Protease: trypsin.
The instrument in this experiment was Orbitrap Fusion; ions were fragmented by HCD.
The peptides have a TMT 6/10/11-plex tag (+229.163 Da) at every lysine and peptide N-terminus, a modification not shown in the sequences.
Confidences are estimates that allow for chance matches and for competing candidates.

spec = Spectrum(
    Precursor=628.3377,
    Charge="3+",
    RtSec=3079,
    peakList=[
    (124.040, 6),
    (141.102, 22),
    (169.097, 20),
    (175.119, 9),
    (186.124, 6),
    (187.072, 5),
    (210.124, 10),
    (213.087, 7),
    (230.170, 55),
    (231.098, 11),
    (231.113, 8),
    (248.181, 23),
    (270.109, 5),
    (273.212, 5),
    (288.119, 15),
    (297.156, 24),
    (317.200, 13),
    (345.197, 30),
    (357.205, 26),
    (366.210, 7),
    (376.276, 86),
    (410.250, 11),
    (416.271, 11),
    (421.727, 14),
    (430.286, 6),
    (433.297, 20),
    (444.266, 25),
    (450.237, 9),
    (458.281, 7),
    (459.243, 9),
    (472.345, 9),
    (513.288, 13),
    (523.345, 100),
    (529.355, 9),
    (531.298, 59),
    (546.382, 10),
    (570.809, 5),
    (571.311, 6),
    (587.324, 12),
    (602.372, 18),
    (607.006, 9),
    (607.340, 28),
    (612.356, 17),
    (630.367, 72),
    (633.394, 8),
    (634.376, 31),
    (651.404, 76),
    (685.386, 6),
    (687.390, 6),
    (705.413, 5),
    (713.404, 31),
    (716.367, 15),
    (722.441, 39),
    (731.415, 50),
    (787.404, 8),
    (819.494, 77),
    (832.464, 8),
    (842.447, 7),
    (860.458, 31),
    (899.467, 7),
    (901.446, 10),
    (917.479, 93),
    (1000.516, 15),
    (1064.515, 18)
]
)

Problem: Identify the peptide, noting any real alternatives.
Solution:
- DVSVTEGM(ox)PAQFK [0.99]

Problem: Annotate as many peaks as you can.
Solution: 376.28 y1+ +K; 523.35 y2+ +F; 651.40 y3+ +Q; 722.44 y4+ +A; 819.49 y5+ +P; 410.25 y5++; 345.20 b1+ +D; 444.27 b2+ +V; 531.30 b3+ +S; 630.37 b4+ +V; 731.42 b5+ +T; 860.46 b6+ +E; 917.48 b7+ +G; 1064.52 b8+ +M(ox); 633.39 y3-H2O+; 634.38 y3-NH3+; 705.41 y4-NH3+; 513.29 b3-H2O+; 612.36 b4-H2O+; 713.40 b5-H2O+; 842.45 b6-H2O+; 899.47 b7-H2O+; 1000.52 b8-CH4SO+; 317.20 a1+; 416.27 a2+; 602.37 a4+; 832.46 a6+; 607.01 precursor-CH4SO+++; 141.10 int(PA-CO); 169.10 int(PA); 187.07 int(EG); 213.09 int(TE-H2O); 231.10 int(TE); 270.11 int(TEG-H2O); 288.12 int(TEG); 297.16 int(PAQ); 230.17 intact tag

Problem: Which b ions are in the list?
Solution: b1, b2, b3, b4, b5, b6, b7 and b8.

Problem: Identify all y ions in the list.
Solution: y1, y2, y3, y4 and y5.

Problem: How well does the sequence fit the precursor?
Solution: The calculated m/z equals 628.3377; accordingly, the error equals 0.0 ppm.